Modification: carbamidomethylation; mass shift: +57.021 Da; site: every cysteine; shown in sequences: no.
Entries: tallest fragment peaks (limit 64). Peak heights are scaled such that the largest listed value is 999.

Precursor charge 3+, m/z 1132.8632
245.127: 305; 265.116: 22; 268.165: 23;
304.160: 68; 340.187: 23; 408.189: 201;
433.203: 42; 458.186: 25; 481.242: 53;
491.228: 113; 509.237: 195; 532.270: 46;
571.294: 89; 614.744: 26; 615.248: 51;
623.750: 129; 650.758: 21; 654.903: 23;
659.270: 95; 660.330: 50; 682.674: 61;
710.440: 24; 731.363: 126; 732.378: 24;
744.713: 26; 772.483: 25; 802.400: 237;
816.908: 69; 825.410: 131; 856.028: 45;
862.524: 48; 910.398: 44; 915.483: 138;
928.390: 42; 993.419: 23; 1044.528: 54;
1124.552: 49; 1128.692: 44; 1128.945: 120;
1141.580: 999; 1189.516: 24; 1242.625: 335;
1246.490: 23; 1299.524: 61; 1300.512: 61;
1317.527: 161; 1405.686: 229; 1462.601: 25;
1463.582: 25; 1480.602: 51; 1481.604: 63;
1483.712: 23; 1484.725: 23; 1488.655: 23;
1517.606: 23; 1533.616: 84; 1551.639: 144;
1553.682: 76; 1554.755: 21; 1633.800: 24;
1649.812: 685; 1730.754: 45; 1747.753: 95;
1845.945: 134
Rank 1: VGEGDTGPNTGGM(ox)GAYAPVPFYTPEIAAQVEER [0.99]
Chemical formula: C148H222N38O52S; Theoretical neutral mass: 3395.5616 Da; Precursor error: +1.8 ppm; Backbone bonds with an ion: 18 of 32; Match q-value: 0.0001; Source protein: Phosphoribosylamine--glycine ligase (purD, Q2RGV0); Taxon: Moorella thermoacetica; Precursor neutral mass: 3395.568 Da; Order not shown by the fragments: V1-D5, T6-T10, G11-G14, P18-V19, P20-F21, E32-R33
Labelled peaks:
y2 +ER	304.16
y3 +E	433.20
y4 +V	532.27
y5 +Q	660.33
y6 +A	731.36
y7 +A	802.40
y8 +I	915.48
y9 +E	1044.53
y10 +P	1141.58
y10++	571.29
y11 +T	1242.63
y12 +Y	1405.69
y14 +PF	1649.81
y14++	825.41
y16 +PV	1845.95
b5	458.19
b10	928.39
b14	1246.49
b15 +A	1317.53
b16 +Y	1480.60
b17 +A	1551.64
b19 +PV	1747.75
y10-NH3	1124.55
b10-H2O	910.40
b15-H2O	1299.52
b15-NH3	1300.51
b16-H2O	1462.60
b16-NH3	1463.58
b17-H2O	1533.62
internal PF	245.13
internal YT	265.12
internal APV	268.17
internal PEI	340.19
internal PFY	408.19
internal PFYT	509.24
b16 isotope	1481.60

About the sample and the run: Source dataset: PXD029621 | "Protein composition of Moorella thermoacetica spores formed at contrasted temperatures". This one is from Moorella thermoacetica ATCC 39073. Experimental condition: strain: ATCC 39073; material: spores; treatment: sporulation at 55 °C; medium: meat liver agar; extract: total spore protein extract. Peptides were produced with trypsin as the protease. Measured on Exactive Plus (HCD).